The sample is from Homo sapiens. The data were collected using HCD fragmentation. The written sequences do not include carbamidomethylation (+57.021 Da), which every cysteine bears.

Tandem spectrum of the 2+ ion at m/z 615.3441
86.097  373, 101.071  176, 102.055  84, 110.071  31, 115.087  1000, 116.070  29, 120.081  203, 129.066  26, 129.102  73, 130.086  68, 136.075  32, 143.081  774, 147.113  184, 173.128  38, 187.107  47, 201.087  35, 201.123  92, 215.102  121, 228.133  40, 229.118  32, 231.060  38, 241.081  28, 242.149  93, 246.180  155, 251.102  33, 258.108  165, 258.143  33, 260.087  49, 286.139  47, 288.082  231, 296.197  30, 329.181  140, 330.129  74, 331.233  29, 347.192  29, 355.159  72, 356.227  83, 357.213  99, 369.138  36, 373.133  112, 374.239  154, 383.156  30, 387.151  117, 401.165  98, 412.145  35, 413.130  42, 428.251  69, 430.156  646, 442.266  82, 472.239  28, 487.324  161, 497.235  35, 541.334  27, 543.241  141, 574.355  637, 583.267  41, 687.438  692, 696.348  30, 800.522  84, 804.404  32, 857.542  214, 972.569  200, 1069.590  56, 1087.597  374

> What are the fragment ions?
{"147.113": "y(1) +K", "246.180": "y(2) +V", "374.239": "y(3) +Q", "487.324": "y(4) +L", "574.355": "y(5) +S", "687.438": "y(6) +I", "800.522": "y(7) +L", "857.542": "y(8) +G", "972.569": "y(9) +D", "1087.597": "y(10) +D", "143.081": "b(1) +[+43.0058]-V", "258.108": "b(2) +D", "373.133": "b(3) +D", "430.156": "b(4) +G", "543.241": "b(5) +L", "129.102": "y(1)-H2O", "130.086": "y(1)-NH3", "356.227": "y(3)-H2O", "357.213": "y(3)-NH3", "1069.590": "y(10)-H2O", "412.145": "b(4)-H2O", "115.087": "a(1)", "173.128": "int(IS-CO)", "201.123": "int(IS)", "228.133": "int(QV)", "231.060": "int(DD)", "242.149": "int(LQ)", "286.139": "int(DGL)", "288.082": "int(DDG)", "329.181": "int(SLQ)", "401.165": "int(DDGL)", "428.251": "int(SLQV)", "442.266": "int(ISLQ)", "86.097": "imm. L/I", "101.071": "imm. Q"}

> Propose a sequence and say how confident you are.
1. [+43.0058]-VDDGLISLQVK - fairly high

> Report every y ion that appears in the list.
y1, y2, y3, y4, y5, y6, y7, y8, y9 and y10.

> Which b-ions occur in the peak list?
b1, b2, b3, b4 and b5.